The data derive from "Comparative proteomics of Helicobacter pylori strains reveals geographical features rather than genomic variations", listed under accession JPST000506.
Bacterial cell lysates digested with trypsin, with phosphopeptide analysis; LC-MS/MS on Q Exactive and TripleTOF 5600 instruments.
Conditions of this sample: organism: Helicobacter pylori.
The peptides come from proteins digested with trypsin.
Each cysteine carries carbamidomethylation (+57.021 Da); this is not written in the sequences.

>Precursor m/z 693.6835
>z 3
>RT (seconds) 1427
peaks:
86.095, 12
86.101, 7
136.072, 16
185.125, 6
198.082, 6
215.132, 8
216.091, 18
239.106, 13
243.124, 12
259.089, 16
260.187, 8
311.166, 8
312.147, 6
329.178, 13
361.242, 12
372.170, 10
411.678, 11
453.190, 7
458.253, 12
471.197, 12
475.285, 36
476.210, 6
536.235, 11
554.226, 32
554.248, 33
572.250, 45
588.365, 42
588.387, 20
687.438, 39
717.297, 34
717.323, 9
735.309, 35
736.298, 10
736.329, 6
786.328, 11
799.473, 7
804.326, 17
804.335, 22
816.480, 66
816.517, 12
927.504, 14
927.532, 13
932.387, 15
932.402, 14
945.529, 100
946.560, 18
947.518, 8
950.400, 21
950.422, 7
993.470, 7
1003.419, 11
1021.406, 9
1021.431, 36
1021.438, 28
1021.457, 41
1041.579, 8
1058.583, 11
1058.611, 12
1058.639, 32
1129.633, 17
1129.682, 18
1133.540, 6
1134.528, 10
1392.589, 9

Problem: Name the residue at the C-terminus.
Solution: K (lysine).

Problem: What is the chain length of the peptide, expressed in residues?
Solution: 18 amino acid residues.

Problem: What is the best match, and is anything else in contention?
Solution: HTTMTYSQALEEVLNTLK (0.99)

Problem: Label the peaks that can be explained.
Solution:
m/z 86.10: Imm-L/I
m/z 185.13: internal AL
m/z 239.11: b2
m/z 259.09: internal EE
m/z 260.19: y2
m/z 311.17: internal LNT-18
m/z 329.18: internal LNT
m/z 361.24: y3
m/z 372.17: internal LEE
m/z 411.68: b7^2+
m/z 453.19: b4-18
m/z 458.25: y4-17
m/z 471.20: b4
m/z 475.29: y4
m/z 554.25: b5-18
m/z 572.25: b5
m/z 588.37: y5
m/z 687.44: y6
m/z 717.30: b6-18
m/z 735.31: b6
m/z 799.47: y7-17
m/z 804.34: b7-18
m/z 816.48: y7
m/z 927.50: y8-18
m/z 932.39: b8-18
m/z 945.53: y8
m/z 950.40: b8
m/z 1003.42: b9-18
m/z 1021.44: b9
m/z 1041.58: y9-17
m/z 1058.61: y9
m/z 1129.63: y10
m/z 1134.53: b10
m/z 1392.59: b12

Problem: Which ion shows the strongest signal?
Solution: That's y8 at m/z 945.529, in other words the last 8 residues (EEVLNTLK), charge 1+.

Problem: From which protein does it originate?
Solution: M3 family oligoendopeptidase (EC547_02060, A0AB37V119, Helicobacter pylori), residues 291 to 308; number of other genes with the same peptide: 3.

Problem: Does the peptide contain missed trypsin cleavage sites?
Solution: No site was missed.

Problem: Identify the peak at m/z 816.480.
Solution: It is y7 at m/z 816.480: the last 7 residues (EVLNTLK), charge 1+.